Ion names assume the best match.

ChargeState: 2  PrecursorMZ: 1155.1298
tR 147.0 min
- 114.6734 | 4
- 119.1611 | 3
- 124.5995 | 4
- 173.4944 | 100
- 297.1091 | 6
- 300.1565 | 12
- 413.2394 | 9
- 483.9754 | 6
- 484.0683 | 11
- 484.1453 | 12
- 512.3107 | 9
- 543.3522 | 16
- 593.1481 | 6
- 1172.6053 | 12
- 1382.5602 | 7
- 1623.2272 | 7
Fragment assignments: [(543.35, "y5+"), (300.16, "b3+ +GEL"), (413.24, "b4+ +L"), (512.31, "b5+ +V")]
Best hit: GELLVLDLQGVGENLTDPSVIK
Reliability: 60%
Neutral mass: 2308.245 Da

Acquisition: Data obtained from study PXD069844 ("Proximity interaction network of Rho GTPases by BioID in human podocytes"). Taxonomy: Homo sapiens. Proteins were digested with trypsin. Measured on Orbitrap Fusion.